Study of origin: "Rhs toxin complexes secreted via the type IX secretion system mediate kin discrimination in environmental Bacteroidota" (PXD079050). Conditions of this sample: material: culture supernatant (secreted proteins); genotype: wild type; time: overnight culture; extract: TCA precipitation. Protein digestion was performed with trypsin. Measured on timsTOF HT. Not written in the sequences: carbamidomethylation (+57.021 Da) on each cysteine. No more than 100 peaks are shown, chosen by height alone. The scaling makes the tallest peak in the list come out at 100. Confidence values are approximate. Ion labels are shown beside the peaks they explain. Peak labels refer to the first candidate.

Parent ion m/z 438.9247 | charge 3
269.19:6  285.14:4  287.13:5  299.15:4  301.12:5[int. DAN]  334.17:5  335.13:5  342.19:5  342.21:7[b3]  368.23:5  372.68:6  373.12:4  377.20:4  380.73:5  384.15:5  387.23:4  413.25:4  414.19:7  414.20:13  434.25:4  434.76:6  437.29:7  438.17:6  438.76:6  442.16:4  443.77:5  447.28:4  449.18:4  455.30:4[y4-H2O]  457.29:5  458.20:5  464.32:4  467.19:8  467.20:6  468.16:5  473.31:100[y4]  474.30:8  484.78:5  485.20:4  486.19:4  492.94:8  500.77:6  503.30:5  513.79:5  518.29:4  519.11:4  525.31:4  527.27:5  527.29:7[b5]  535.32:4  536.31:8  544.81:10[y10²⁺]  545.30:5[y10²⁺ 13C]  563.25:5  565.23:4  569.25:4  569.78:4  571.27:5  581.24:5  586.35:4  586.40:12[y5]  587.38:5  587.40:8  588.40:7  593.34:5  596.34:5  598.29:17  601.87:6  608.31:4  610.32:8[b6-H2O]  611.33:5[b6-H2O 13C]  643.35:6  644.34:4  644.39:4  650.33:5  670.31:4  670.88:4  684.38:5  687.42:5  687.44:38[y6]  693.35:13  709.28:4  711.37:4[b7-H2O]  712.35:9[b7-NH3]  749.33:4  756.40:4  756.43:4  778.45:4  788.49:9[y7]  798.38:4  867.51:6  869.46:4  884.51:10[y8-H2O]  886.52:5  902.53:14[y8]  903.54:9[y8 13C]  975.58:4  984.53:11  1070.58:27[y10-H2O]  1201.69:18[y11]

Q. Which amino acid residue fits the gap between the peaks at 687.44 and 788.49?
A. The step is 101.05; threonine (T) has residue mass 101.05 and matches it.

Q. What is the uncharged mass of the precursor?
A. 1313.752 Da [(m/z − 1.00728) × 3].

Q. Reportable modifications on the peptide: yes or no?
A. None to report.

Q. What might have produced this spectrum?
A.
1. LIDANTTIPTKK | near certain

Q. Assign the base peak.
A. That peak, m/z 473.31, is y4: the last 4 residues (PTKK), charge 1+.